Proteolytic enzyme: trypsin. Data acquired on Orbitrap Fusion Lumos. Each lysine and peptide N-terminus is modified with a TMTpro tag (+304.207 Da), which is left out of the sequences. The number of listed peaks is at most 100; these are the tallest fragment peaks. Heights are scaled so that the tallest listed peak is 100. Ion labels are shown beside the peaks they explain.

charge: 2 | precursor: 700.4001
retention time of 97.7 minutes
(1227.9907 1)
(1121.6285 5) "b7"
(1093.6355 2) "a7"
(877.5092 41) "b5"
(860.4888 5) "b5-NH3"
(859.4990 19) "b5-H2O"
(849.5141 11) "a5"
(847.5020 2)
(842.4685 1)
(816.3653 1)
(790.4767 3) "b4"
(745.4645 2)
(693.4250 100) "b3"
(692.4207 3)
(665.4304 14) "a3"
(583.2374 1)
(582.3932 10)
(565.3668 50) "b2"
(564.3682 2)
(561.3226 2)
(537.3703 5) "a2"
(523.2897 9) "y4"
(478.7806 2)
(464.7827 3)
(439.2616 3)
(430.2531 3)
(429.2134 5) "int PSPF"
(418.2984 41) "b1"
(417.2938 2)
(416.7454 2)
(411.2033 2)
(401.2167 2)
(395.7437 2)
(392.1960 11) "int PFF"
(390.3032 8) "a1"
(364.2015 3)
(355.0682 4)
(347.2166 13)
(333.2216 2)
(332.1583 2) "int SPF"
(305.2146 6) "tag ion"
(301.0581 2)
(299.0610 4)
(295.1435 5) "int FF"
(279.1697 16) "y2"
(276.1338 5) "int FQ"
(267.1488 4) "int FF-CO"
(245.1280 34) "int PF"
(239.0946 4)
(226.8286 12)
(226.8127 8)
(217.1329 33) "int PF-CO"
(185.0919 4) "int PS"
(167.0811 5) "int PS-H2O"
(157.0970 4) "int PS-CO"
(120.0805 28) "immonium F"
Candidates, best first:
1) LFQPSPFFL - 99%
Matched intensity: 83%
Cleavages seen: 6 of 8